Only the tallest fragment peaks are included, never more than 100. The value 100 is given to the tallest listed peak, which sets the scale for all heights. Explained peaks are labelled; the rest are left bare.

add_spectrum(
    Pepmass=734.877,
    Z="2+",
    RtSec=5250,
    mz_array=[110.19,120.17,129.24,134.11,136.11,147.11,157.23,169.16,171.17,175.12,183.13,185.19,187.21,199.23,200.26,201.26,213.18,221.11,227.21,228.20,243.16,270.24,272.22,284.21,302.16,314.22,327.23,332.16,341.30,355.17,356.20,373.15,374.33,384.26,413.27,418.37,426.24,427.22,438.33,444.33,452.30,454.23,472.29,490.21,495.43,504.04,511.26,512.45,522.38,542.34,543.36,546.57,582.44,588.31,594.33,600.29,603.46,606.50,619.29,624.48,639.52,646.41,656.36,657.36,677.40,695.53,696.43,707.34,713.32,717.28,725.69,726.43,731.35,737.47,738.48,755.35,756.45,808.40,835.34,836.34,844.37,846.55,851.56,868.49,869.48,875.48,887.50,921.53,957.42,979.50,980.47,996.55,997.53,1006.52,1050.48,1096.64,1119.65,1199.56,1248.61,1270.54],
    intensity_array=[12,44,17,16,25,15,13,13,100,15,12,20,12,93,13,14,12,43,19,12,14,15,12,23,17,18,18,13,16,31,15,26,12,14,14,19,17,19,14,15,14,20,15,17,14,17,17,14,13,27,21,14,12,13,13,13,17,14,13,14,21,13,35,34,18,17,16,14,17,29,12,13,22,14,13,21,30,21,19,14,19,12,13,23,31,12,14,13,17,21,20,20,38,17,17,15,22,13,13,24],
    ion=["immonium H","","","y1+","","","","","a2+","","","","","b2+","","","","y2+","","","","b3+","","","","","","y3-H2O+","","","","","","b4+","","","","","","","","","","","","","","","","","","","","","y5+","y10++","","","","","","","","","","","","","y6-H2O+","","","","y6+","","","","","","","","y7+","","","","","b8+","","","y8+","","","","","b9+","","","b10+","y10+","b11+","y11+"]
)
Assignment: VVANQIIHMLESN[Deamidated] (very strong)
Monoisotopic mass: 1467.7392 Da | Intensity explained: 26% | Bond coverage: 11 of 12 | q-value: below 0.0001 | Precursor neutral mass: 1467.739 Da | Order not shown by the fragments: none

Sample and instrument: Sample conditions: organism: Salmonella enterica serovar Typhimurium; material: cells; medium: M9CA medium with glucose. Digest: trypsin. Instrument | Orbitrap Fusion Lumos. Fragment masses are of low resolution, good to about 0.5 m/z.